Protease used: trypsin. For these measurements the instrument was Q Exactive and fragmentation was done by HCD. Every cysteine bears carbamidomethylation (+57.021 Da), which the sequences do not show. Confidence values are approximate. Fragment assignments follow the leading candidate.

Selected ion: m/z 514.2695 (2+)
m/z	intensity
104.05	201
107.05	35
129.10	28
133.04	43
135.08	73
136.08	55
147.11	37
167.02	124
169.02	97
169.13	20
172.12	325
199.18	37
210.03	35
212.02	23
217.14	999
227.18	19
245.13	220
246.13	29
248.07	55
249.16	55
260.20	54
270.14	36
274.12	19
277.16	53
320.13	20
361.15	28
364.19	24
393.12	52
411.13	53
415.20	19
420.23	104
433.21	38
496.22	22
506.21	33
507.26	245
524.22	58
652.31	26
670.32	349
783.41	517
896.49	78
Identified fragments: 104.05 Imm-M | 129.10 y1-H2O | 133.04 Imm-C(cam) | 136.08 Imm-Y | 147.11 y1 | 199.18 internal-II-CO | 217.14 a2 | 227.18 internal-II | 245.13 b2 | 246.13 internal-CL-CO | 248.07 internal-SC | 249.16 internal-IY-CO | 260.20 y2 | 274.12 internal-CL | 277.16 internal-IY | 361.15 internal-SCL | 364.19 internal-IYS | 393.12 internal-YSC-H2O | 411.13 internal-YSC | 420.23 y3 | 507.26 y4 | 524.22 internal-IYSC | 652.31 y5-H2O | 670.32 y5 | 783.41 y6 | 896.49 y7
First choice: MIIYSCLK
Probability: 0.99
Modifications: only the fixed ones | Theoretical neutral mass: 1026.5242 Da | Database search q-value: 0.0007 | Source protein: Signal transducer and activator of transcription 1-alpha/beta (STAT1, P42224) | Protein's organism: Homo sapiens | Measured neutral mass: 1026.524 Da | Peptide ends: one end was not made by the enzyme | Order not fixed by the main ion series: none